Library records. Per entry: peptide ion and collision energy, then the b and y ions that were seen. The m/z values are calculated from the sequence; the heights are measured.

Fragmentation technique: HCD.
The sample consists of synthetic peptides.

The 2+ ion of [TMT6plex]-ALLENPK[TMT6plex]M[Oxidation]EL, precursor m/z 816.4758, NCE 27
301.207|78 "b1"
408.180|6 "y3"
414.291|100 "b2"
527.375|86 "b3"
612.889|63 "b7 2+"
656.418|99 "b4"
686.407|46 "b8 2+"
750.928|99 "b9 2+"
770.461|90 "b5"
862.491|62 "y5"
976.534|41 "y6"
1105.576|29 "y7"
1218.660|19 "y8"
1331.744|13 "y9"

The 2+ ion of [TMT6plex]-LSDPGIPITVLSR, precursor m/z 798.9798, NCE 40
175.119|24 "y1"
262.151|6 "y2"
343.254|26 "b1"
375.235|6 "y3"
393.248|14 "y7 2+"
430.286|16 "b2"
474.303|5 "y4"
478.300|4 "y9 2+"
545.313|91 "b3"
575.351|5 "y5"
642.366|2 "b4"
688.435|1 "y6"
699.387|30 "b5"
785.488|24 "y7"
812.472|34 "b6"
898.572|2 "y8"
955.594|3 "y9"
1022.608|2 "b8"
1052.646|100 "y10"
1123.656|1 "b9"
1167.673|1 "y11"
1254.705|3 "y12"

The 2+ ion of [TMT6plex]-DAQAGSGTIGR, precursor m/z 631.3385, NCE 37
175.119|26 "y1"
232.140|5 "y2"
345.197|30 "b1"
416.234|12 "b2"
503.294|5 "y5"
544.293|28 "b3"
590.326|5 "y6"
615.330|15 "b4"
647.347|14 "y7"
672.351|16 "b5"
718.384|20 "y8"
759.383|12 "b6"
816.405|18 "b7"
846.443|15 "y9"
917.480|100 "y10"
1030.537|8 "b9"
1087.558|16 "b10"

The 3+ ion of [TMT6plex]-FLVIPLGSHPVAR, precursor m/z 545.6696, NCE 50
175.119|18 "y1"
246.156|5 "y2"
345.224|3 "y3"
377.239|87 "b1"
442.277|32 "y4"
490.323|100 "b2"
579.336|3 "y5"
589.391|52 "b3"
666.368|2 "y6"
702.475|8 "b4"
723.390|9 "y7"
836.474|4 "y8"
933.526|4 "y9"

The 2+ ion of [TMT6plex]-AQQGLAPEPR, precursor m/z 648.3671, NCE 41
175.119|27 "y1"
272.172|100 "y2"
301.207|19 "b1"
370.208|1 "y7 2+"
429.266|19 "b2"
498.267|12 "y4"
557.324|12 "b3"
569.304|7 "y5"
614.346|35 "b4"
682.388|4 "y6"
727.430|36 "b5"
739.410|9 "y7"
798.467|34 "b6"
867.468|6 "y8"
895.520|1 "b7"
995.527|7 "y9"
1024.562|11 "b8"

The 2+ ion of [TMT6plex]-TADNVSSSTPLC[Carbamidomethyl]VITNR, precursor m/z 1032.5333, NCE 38
175.119|26 "y1"
289.162|4 "y2"
331.218|27 "b1"
390.210|14 "y3"
402.255|18 "b2"
503.294|13 "y4"
517.282|100 "b3"
602.362|7 "y5"
631.325|46 "b4"
730.393|29 "b5"
817.425|17 "b6"
904.457|6 "b7"
972.530|25 "y8"
991.489|11 "b8"
1073.577|7 "y9"
1092.537|22 "b9"
1160.609|11 "y10"
1247.641|10 "y11"
1334.673|23 "y12"
1433.742|5 "y13"
1547.785|13 "y14"

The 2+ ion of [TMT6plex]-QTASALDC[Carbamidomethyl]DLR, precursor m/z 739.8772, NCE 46
175.119|61 "y1"
288.203|100 "y2"
358.229|25 "b1"
403.230|2 "y3"
459.276|15 "b2"
530.314|12 "b3"
563.261|13 "y4"
617.346|21 "b4"
678.288|2 "y5"
688.383|13 "b5"
801.467|2 "b6"
916.494|3 "b7"
949.441|1 "y8"
1020.478|1 "y9"

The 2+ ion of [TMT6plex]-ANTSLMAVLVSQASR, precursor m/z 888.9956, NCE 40
175.119|100 "y1"
262.151|51 "y2"
301.207|74 "b1"
333.188|10 "y3"
415.250|35 "b2"
516.298|25 "b3"
548.279|19 "y5"
603.330|55 "b4"
647.347|19 "y6"
716.414|69 "b5"
760.431|18 "y7"
847.455|55 "b6"
859.500|18 "y8"
918.492|81 "b7"
930.537|26 "y9"
1017.560|43 "b8"
1061.577|25 "y10"
1130.644|16 "b9"
1174.661|8 "y11"
1261.693|10 "y12"
1362.741|12 "y13"
1476.784|15 "y14"

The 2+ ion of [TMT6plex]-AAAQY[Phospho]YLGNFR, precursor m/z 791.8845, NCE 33
175.119|79 "y1"
301.207|100 "b1"
322.187|29 "y2"
372.244|96 "b2"
436.230|9 "y3"
443.282|53 "b3"
493.252|49 "y4"
571.340|48 "b4"
606.336|16 "y5"
769.399|29 "y6"
814.370|50 "b5"
977.433|55 "b6"
1012.429|20 "y7"
1090.517|36 "b7"
1140.487|7 "y8"
1147.539|18 "b8"
1211.525|42 "y9"
1261.582|21 "b9"
1282.562|48 "y10"

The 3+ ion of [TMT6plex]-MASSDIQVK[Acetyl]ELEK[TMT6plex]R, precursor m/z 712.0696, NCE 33
175.119|34 "y1"
266.692|92 "y2 2+"
331.213|4 "y3 2+"
361.211|36 "b1"
387.755|38 "y4 2+"
432.248|22 "b2"
452.277|6 "y5 2+"
519.280|9 "b3"
532.377|10 "y2"
537.329|8 "y6 2+"
586.864|12 "y7 2+"
606.312|6 "b4"
616.331|5 "b9 2+"
650.893|12 "y8 2+"
661.419|5 "y3"
707.435|100 "y9 2+"
721.339|91 "b5"
764.948|3 "y10 2+"
774.503|7 "y4"
808.464|7 "y11 2+"
834.423|20 "b6"
851.980|14 "y12 2+"
887.499|36 "y13 2+"
903.546|8 "y5"
962.481|19 "b7"
980.545|19 "b13 2+"
1061.550|9 "b8"
1073.652|10 "y6"
1172.720|6 "y7"
1231.655|3 "b9"
1300.779|3 "y8"
1360.698|4 "b10"
1602.825|2 "b12"

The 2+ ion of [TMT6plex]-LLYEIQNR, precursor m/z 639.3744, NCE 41
175.119|57 "y1"
289.162|12 "y2"
343.254|72 "b1"
417.220|12 "y3"
456.338|62 "b2"
530.305|37 "y4"
619.402|53 "b3"
659.347|9 "y5"
748.444|100 "b4"
822.410|18 "y6"
861.528|14 "b5"
935.495|28 "y7"
989.587|4 "b6"

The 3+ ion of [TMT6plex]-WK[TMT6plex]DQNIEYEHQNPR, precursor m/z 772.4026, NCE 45
175.119|62 "y1"
272.172|48 "y2"
386.215|12 "y3"
387.257|9 "b2 2+"
416.250|23 "b1"
444.771|100 "b3 2+"
508.800|25 "b4 2+"
514.273|21 "y4"
565.822|58 "b5 2+"
622.364|13 "b6 2+"
651.332|48 "y5"
686.885|36 "b7 2+"
768.417|7 "b8 2+"
780.375|14 "y6"
832.938|7 "b9 2+"
888.534|18 "b3"
943.438|22 "y7"
1072.481|18 "y8"
1130.636|12 "b5"
1185.565|17 "y9"
1427.666|9 "y11"

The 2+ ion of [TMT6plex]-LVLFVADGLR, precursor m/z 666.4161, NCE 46
175.119|74 "y1"
288.203|5 "y2"
343.254|63 "b1"
345.224|100 "y3"
442.323|53 "b2"
460.251|4 "y4"
531.289|4 "y5"
555.407|52 "b3"
630.357|4 "y6"
702.475|36 "b4"
777.425|5 "y7"
801.544|8 "b5"
872.581|1 "b6"
890.509|6 "y8"
987.608|3 "b7"
989.578|5 "y9"
1157.713|2 "b9"

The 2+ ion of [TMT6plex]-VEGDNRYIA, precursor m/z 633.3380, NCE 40
203.139|10 "y2"
329.239|32 "b1"
450.740|44 "b6 2+"
458.281|31 "b2"
515.303|16 "b3"
522.303|7 "y4"
532.272|15 "b7 2+"
630.330|88 "b4"
636.346|100 "y5"
744.373|11 "b5"
808.395|22 "y7"
937.437|17 "y8"